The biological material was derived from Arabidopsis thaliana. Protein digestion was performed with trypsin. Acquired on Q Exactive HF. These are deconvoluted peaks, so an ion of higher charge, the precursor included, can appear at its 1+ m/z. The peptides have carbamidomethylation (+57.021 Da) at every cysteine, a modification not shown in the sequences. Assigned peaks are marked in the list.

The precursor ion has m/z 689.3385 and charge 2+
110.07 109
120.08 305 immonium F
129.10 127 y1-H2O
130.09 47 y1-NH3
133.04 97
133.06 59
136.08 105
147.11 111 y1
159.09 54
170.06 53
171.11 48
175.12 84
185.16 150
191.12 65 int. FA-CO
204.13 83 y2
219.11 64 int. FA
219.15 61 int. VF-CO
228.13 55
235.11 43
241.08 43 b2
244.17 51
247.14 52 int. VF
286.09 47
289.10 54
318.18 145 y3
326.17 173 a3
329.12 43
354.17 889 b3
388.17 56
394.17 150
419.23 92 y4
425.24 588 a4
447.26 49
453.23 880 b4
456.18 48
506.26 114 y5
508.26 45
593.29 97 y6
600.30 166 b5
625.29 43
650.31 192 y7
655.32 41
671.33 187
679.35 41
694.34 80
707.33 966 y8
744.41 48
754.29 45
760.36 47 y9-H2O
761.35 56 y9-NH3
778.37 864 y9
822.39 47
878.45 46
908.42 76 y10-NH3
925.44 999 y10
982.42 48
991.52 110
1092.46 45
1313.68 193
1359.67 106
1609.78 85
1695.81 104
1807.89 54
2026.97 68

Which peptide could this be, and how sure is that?
1. (pyro)-QELVFAGGSSTNGK 99%

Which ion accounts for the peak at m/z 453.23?
Assignment for m/z 453.23: b4, i.e. the first 4 residues (QELV), charge 1+.